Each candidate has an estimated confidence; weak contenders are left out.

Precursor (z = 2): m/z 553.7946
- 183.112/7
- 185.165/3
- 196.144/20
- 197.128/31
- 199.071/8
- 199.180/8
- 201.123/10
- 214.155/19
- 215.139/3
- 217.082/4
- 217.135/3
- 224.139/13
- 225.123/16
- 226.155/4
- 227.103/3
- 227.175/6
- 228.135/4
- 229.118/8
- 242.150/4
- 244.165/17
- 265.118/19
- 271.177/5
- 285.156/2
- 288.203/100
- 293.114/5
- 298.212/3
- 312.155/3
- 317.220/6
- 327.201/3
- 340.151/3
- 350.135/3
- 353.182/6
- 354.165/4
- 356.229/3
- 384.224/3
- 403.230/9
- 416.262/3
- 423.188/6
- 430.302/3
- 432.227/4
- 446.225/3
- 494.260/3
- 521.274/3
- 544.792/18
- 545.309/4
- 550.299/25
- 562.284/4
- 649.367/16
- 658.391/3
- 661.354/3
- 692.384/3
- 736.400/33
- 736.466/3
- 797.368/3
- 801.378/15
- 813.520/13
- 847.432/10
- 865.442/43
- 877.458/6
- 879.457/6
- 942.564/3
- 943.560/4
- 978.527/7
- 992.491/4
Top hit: QLESVFDIR
ID confidence: almost certain, 99%
PTMs: none
Calculated mass: 1105.5768 Da
Precursor error: -1.9 ppm
Share of listed intensity explained: 61%
Cleavages seen: 7 of 8
Protein match: Vitamin B12-dependent ribonucleotide reductase (CT0578, Q8KEV4)
Taxon: Chlorobaculum tepidum
Neutral mass: 1105.575 Da
Residues the ladder does not order: I8-R9
Peak identities: 288.203 = y_2; 865.442 = y_7; 736.400 = y_6; 550.299 = y_4; 214.155 = a_2; 544.792 = precursor-18(2+); 225.123 = b_2-17; 649.367 = y_5; 801.378 = b_7-18; 224.139 = b_2-18; 847.432 = y_7-18; 201.123 = int. DI-28; 403.230 = y_3; 229.118 = int. DI; 199.071 = int. ES-18; 978.527 = y_8; 353.182 = b_3-18; 271.177 = y_2-17; 242.150 = b_2; 354.165 = b_3-17; 217.082 = int. ES
Looks chimeric with: YEGLNVIGLK, 2+, precursor 553.32. Ions: 293.114 = b_2; 317.220 = y_3; 350.135 = b_3; 430.302 = y_4; 813.520 = y_8; 942.564 = y_9

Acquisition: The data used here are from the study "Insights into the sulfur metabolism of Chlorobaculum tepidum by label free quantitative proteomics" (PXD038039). Sample source (organism): Chlorobaculum tepidum TLS. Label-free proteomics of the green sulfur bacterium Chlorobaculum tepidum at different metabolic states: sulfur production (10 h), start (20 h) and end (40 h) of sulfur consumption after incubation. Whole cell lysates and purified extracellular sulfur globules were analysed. Protease: trypsin. Fragmentation used: HCD.